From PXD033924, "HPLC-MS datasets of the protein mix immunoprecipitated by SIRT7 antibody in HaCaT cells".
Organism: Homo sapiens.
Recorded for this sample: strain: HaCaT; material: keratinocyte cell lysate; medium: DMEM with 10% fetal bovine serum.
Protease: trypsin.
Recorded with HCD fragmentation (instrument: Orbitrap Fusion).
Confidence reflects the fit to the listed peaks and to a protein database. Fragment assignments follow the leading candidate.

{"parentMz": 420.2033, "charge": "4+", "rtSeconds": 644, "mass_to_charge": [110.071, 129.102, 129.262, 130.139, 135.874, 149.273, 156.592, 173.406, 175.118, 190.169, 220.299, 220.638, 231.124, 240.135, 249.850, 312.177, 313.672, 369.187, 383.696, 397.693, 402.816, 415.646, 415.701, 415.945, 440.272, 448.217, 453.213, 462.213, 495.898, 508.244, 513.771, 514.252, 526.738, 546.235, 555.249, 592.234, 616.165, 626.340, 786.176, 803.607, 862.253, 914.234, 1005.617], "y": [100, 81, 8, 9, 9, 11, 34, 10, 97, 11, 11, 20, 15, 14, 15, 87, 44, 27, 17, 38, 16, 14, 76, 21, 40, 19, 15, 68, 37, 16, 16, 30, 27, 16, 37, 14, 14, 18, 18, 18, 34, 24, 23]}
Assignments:
  175.118 y1
  312.177 y2
  156.592 y2(2+)
  440.272 y3
  220.638 y3(2+)
  626.340 y5
  313.672 y5(2+)
  514.252 y12(3+)
  397.693 b6(2+)
  462.213 b7(2+)
  526.738 b8(2+)
  555.249 b9(2+)
  369.187 y6-18(2+)
  453.213 b7-18(2+)
  546.235 b9-18(2+)
  415.701 precursor-18(4+)
  415.945 precursor-17(4+)
  110.071 immonium H
Top hit: HLREEEEEGEKHR (0.99)
Molecular formula: C68H108N24O26
Mass error: -1.5 ppm
Intensity explained: 63%
Backbone bonds with an ion: 8 of 12
Species: Homo sapiens
Precursor neutral mass: 1676.784 Da